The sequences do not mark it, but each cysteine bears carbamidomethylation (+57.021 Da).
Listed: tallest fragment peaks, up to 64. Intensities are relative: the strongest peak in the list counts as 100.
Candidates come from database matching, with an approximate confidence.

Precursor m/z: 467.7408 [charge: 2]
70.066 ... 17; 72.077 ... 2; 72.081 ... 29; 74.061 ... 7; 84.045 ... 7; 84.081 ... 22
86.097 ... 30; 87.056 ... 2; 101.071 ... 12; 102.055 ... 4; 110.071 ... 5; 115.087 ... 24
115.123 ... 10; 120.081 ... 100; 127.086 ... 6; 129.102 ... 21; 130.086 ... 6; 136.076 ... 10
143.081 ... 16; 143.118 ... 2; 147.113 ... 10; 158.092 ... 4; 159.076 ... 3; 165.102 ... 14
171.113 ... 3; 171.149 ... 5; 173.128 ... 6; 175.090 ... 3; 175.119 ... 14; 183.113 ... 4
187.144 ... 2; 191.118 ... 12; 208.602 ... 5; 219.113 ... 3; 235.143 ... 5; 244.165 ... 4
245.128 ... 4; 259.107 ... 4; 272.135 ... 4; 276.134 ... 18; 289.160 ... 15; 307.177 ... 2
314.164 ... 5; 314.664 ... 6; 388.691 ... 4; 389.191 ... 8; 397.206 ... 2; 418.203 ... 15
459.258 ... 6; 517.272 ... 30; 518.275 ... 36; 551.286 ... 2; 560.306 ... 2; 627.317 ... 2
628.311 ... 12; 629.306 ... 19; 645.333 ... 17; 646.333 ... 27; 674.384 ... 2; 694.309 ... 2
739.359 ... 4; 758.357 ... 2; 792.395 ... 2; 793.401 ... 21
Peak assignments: 175.12 -> y1 | 289.16 -> y2 | 645.33 -> y5 | 792.40 -> y6 | 143.08 -> b2 | 418.20 -> b4 | 517.27 -> b5 | 158.09 -> y1-17 | 627.32 -> y5-18 | 314.16 -> y5-18^2 | 272.14 -> b3-18 | 628.31 -> b6-18 | 115.09 -> a2 | 191.12 -> internal AF-28 | 219.11 -> internal AF | 276.13 -> internal FQ | 72.08 -> immonium V | 84.05 -> immonium E-18 | 87.06 -> immonium N | 101.07 -> immonium Q | 102.06 -> immonium E | 120.08 -> immonium F
Interpretation: AAFQVENR
Confidence: 0.99
Mods: none; Calculated mass: 933.4668 Da; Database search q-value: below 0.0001; Stretches of unproven order: none

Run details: The sample comes from Burkholderia sp. H5.7(2011). The sample: strain: SRS-46; genome: SAMN08567954; material: cells; treatment: uranyl nitrate; dose: 1000 µM uranium; time: 1 day; medium: 4 M medium with 0.04% yeast extract. The protease used was trypsin. Source instrument: Q Exactive.